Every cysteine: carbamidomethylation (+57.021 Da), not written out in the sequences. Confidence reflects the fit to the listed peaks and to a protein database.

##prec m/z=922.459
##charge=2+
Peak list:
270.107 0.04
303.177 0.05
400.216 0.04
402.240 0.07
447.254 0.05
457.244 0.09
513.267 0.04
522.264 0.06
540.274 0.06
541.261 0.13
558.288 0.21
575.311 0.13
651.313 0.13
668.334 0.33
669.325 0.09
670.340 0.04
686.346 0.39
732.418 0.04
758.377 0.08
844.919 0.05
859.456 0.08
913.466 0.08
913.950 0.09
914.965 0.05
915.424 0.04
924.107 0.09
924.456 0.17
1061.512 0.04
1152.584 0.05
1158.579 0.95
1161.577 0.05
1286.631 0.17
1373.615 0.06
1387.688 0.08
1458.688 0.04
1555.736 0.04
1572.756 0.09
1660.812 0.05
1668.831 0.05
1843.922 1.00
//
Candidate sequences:
  SALGQTQPSDQDTLVQR [almost certain]
Modified residues: none | Theoretical neutral mass: 1842.9072 Da | Matched intensity: 79% | Backbone bonds with an ion: 9 of 16 | From protein: PDZ and LIM domain protein 5 (PDLIM5, Q96HC4) | Residues: 391-407 | Neutral mass: 1842.903 Da | Peptide ends: one end was not made by the enzyme | Order not fixed by the main ion series: S1-L3, S9-D10, Q11-L14, Q16-R17
Annotated peaks:
| m/z | ion |
|---|---|
| 303.177 | y2 |
| 400.216 | internal LGQT |
| 402.240 | y3 |
| 457.244 | b5 |
| 522.264 | y9-H2O²⁺ |
| 540.274 | b6-H2O |
| 541.261 | b6-NH3 |
| 558.288 | b6 |
| 668.334 | b7-H2O |
| 669.325 | b7-NH3 |
| 686.346 | b7 |
| 758.377 | y13²⁺ |
| 859.456 | y7 |
| 913.466 | parent-H2O²⁺ |
| 913.950 | parent-NH3²⁺ |
| 1061.512 | y9 |
| 1158.579 | y10 |
| 1286.631 | y11 |
| 1387.688 | y12 |
| 1555.736 | y14-NH3 |
| 1572.756 | y14 |
| 1668.831 | y15-NH3 |
| 1843.922 | parent |

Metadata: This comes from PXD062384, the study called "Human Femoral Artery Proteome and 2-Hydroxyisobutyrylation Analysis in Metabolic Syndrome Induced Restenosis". Source organism: Homo sapiens. Digest: trypsin. Analysis was carried out on timsTOF Pro. Where isotope peaks gave a fragment's charge, it was converted to its singly charged m/z.